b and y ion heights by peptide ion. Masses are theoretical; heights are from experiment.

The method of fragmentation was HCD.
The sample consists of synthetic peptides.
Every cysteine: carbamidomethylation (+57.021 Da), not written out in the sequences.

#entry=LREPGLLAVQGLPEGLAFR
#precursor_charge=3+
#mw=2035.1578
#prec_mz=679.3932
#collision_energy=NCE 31
m/z,相対強度,帰属
175.119,5,y1
277.158,4,b5^2
390.242,8,b7^2
393.224,3,y3
395.216,31,y7^2
425.761,24,b8^2
475.295,5,b9^2
539.324,3,b10^2
563.330,13,y5
567.835,23,b11^2
624.377,3,b12^2
666.393,7,b6
692.373,7,y6
737.425,6,b14^2
779.477,10,b7
789.425,100,y7
850.515,31,b8
902.509,8,y8
949.583,16,b9
959.531,34,y9
1087.589,13,y10
1134.663,17,b11
1247.747,8,b12
$$$$

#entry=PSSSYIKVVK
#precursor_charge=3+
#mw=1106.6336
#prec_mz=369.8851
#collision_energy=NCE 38
m/z,相対強度,帰属
147.113,100,y1
185.092,36,b2
237.176,1,y4^2
246.181,84,y2
272.124,16,b3
293.718,1,y5^2
345.250,44,y3
359.156,25,b4
375.250,5,y6^2
418.766,3,y7^2
462.282,1,y8^2
473.345,40,y4
522.219,10,b5
586.429,19,y5
635.304,2,b6
749.492,6,y6
763.398,1,b7
836.524,5,y7
923.556,1,y8
$$$$

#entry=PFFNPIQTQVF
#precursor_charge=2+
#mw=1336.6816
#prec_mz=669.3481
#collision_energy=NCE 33
m/z,相対強度,帰属
166.086,65,y1
245.128,27,b2
265.155,29,y2
392.197,23,b3
506.240,100,b4
603.293,43,b5
716.377,56,b6
844.435,41,b7
945.483,12,b8
1073.542,18,b9
$$$$

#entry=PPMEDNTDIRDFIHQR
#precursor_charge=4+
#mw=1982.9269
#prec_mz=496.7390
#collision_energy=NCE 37
m/z,相対強度,帰属
175.119,32,y1
195.113,4,b2
220.622,27,y3^2
303.178,32,y2
326.153,5,b3
350.698,4,y5^2
362.205,45,y8^3
440.236,59,y3
455.196,11,b4
486.262,4,y7^2
542.804,100,y8^2
553.320,5,y4
570.223,15,b5
600.318,20,y9^2
642.780,20,b11^2
650.841,11,y10^2
684.266,3,b6
700.389,15,y5
707.863,31,y11^2
716.314,4,b12^2
765.376,37,y12^2
815.416,10,y6
829.898,40,y13^2
895.418,47,y14^2
900.340,18,b8
$$$$

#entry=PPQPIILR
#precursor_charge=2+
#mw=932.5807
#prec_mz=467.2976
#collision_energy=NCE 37
m/z,相対強度,帰属
175.119,30,y1
195.113,3,b2
288.203,7,y2
306.216,3,y5^2
323.171,4,b3
401.287,10,y3
418.771,3,y7^2
514.371,8,y4
611.424,100,y5
739.482,10,y6
836.535,26,y7
$$$$

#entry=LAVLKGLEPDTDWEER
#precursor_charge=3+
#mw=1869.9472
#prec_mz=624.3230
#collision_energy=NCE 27
m/z,相対強度,帰属
175.119,6,y1
185.128,48,b2
284.197,17,b3
304.162,11,y2
310.145,4,y4^2
367.659,1,y5^2
397.281,6,b4
412.766,3,b8^2
418.183,5,y6^2
433.204,15,y3
461.292,1,b9^2
475.696,1,y7^2
518.805,1,b10^2
524.223,100,y8^2
525.376,4,b5
569.329,2,b11^2
582.397,4,b6
588.744,1,y9^2
619.283,38,y4
626.843,1,b12^2
695.481,11,b7
734.310,30,y5
737.844,27,y12^2
794.386,33,y13^2
824.524,47,b8
835.358,30,y6
843.920,74,y14^2
879.439,40,y15^2
950.385,18,y7
1036.604,6,b10
1047.438,50,y8
1176.480,8,y9
1252.678,3,b12
1289.564,2,y10
1346.586,13,y11
1474.681,1,y12
$$$$

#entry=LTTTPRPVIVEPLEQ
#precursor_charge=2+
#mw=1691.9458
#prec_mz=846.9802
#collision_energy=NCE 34
m/z,相対強度,帰属
147.076,16,y1
215.139,8,b2
276.119,11,y2
389.203,2,y3
417.234,1,b4
433.758,1,b8^2
486.256,29,y4
490.300,3,b9^2
539.835,3,b10^2
604.356,2,b11^2
615.298,2,y5
652.882,1,b12^2
670.388,5,b6
866.509,6,b8
979.594,19,b9
1078.662,22,b10
1207.704,100,b11
1276.726,6,y11
1304.757,1,b12
1377.774,1,y12
1417.841,12,b13
1478.821,2,y13
1546.884,9,b14
$$$$